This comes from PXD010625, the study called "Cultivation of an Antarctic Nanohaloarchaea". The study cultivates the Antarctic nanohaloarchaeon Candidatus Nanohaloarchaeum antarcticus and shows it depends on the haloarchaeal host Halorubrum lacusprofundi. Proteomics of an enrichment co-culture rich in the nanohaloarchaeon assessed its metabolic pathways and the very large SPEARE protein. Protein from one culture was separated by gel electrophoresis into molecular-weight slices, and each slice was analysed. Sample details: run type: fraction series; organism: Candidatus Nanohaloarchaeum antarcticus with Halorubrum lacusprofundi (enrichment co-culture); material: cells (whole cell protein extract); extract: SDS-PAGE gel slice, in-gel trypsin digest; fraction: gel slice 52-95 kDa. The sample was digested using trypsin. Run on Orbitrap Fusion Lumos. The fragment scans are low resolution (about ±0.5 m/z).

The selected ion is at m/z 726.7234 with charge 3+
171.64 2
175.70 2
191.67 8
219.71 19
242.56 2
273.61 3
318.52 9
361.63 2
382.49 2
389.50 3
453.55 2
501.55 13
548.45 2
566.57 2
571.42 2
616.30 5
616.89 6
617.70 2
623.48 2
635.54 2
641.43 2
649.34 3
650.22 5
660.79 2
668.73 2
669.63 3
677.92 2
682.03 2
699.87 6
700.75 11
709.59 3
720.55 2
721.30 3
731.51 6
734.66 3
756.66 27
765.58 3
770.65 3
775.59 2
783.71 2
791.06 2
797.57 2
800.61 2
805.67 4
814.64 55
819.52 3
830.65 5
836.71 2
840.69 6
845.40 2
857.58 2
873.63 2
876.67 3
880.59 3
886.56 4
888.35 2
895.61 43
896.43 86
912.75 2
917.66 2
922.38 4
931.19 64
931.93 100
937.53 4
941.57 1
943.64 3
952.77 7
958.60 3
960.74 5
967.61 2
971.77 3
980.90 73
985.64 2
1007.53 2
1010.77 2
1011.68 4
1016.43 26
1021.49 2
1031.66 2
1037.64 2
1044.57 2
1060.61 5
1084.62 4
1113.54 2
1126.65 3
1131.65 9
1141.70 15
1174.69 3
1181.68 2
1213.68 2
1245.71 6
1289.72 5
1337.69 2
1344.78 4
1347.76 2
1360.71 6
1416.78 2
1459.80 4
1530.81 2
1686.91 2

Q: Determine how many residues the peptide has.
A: Peptide length = 20 residues.

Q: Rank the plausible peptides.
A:
1) FAVAYDLTRPTLVDDGVAVR (secure)

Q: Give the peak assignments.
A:
980.90	y18++
931.19	y17++
895.61	y16++
756.66	y14++
1016.43	y19++
1141.70	y11
501.55	y5
318.52	b3
731.51	y7
616.30	y6
943.64	y9
389.50	b4
1037.64	b9
1044.57	y10